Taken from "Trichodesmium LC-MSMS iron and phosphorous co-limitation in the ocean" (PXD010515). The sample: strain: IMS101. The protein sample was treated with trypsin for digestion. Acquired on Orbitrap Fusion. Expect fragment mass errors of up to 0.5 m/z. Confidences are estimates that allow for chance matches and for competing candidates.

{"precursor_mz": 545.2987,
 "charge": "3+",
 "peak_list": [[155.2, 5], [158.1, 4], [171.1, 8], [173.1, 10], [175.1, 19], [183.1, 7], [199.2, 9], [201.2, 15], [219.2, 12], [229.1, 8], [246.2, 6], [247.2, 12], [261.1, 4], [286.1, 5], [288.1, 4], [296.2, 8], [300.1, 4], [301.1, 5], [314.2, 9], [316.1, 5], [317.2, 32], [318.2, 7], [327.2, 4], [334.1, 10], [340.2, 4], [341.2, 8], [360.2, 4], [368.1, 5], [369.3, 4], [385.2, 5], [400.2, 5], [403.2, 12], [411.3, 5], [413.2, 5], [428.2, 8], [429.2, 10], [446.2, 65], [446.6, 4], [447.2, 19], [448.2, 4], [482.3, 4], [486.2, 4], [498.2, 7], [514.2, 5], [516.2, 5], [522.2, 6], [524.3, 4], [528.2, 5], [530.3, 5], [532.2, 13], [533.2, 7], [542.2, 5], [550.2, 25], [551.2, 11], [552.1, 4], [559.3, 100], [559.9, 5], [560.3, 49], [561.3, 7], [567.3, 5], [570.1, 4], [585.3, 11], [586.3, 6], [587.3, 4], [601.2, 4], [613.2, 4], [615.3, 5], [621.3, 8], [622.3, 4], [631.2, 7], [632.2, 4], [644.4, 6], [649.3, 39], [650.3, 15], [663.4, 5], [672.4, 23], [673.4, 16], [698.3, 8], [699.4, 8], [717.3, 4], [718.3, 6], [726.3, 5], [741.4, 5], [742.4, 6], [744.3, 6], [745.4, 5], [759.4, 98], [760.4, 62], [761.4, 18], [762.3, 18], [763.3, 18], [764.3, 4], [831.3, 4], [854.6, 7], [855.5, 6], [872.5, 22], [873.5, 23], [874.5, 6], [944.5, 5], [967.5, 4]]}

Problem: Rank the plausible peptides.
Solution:
#1 M[Oxidation]VSSEVLLSLLEAAR [secure]

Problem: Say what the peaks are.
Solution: 559.3 -> y5 | 759.4 -> y7 | 446.2 -> y4 | 760.4 -> y7 M+1 | 649.3 -> b6 | 317.2 -> y3 | 550.2 -> b5 | 672.4 -> y6 | 872.5 -> y8 | 175.1 -> y1 | 762.3 -> b7 | 650.3 -> b6 M+1 | 532.2 -> b5-H2O | 403.2 -> b4-H2O | 219.2 -> a2 | 247.2 -> b2 | 551.2 -> b5 M+1 | 334.1 -> b3 | 429.2 -> y4-NH3 or b8-H2O++ | 631.2 -> b6-H2O | 246.2 -> y2 | 316.1 -> b3-H2O | 158.1 -> y1-NH3

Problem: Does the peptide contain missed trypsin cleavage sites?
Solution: Count: 0.

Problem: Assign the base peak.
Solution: The signal at m/z 559.3 is annotated y5: the last 5 residues (LEAAR), charge 1+.

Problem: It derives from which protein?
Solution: Nitroreductase (Tery_3562, Q10YM8), residues 28 to 42.

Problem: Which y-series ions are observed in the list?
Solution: y1, y2, y3, y4, y5, y6, y7 and y8.